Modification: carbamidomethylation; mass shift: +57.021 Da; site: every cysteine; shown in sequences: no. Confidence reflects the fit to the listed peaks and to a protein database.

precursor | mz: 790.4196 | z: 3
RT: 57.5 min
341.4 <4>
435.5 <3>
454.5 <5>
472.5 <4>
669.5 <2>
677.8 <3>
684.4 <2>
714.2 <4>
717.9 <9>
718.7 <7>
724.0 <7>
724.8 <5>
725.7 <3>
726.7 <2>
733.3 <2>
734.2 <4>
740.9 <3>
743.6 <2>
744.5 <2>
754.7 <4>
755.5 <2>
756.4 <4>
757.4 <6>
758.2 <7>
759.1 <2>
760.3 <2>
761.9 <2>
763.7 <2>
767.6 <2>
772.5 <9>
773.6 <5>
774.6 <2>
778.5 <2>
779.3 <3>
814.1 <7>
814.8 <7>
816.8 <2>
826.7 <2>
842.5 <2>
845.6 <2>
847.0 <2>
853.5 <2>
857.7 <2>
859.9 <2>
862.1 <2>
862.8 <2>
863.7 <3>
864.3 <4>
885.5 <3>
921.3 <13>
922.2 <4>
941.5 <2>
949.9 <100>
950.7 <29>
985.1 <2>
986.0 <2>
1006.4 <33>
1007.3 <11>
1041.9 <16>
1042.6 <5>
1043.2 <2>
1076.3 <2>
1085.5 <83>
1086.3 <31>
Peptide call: SLSALGDVISALATEQQHIPYR
Conf.: 99%
Other candidates: n/a
Explained intensity: 54%; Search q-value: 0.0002; Precursor neutral mass: 2368.237 Da
Labelled peaks:
y7	941.5
y13++	757.4
y14++	814.1
y15++	863.7
y16++	921.3
y17++	949.9
y18++	1006.4
y19++	1041.9
y20++	1085.5
y20-H2O+++	717.9

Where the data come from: Sample origin: Chlamydomonas reinhardtii. Experimental condition: run type: fraction series; material: whole cells; fraction: 50. Cleavage enzyme: trypsin. Frag. method: CID. The fragment scans are low resolution (about ±0.5 m/z).